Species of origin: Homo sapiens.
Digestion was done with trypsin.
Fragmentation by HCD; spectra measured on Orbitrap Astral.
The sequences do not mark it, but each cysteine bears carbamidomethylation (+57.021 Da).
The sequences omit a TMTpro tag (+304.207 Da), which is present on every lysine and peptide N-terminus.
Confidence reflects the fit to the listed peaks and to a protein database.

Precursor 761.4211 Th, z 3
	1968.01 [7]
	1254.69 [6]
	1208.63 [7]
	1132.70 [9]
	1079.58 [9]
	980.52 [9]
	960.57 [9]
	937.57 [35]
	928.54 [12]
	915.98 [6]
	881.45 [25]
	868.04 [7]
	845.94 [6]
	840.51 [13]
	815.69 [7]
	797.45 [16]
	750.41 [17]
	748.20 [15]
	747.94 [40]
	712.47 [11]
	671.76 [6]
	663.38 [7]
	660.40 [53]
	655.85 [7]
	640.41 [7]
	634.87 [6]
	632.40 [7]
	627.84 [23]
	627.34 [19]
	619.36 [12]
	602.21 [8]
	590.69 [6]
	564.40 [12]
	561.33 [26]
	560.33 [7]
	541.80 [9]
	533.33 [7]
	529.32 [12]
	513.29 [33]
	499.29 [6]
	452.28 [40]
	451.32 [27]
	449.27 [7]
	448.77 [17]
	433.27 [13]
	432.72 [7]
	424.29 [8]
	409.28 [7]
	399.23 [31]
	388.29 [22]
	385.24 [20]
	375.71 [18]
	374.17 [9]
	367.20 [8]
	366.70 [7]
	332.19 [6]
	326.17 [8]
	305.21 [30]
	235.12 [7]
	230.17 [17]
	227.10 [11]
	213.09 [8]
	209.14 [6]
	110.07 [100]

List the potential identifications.
FPNSMVVEHPEFLK 99%

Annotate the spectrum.
110.07 is H immonium, 305.21 is intact tag, 374.17 is internal PEF, 424.29 is a1, 451.32 is y1, 452.28 is b1, 564.40 is y2, 663.38 is b3, 750.41 is b4, 840.51 is y4, 881.45 is b5, 915.98 is y13²⁺, 937.57 is y5, 980.52 is b6, 1079.58 is b7, 1208.63 is b8

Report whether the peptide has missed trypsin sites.
There are none.

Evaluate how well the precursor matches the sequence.
The m/z should be 761.4215 in theory, so the error is -0.5 ppm.

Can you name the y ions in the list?
y1, y2, y4, y5 and y13.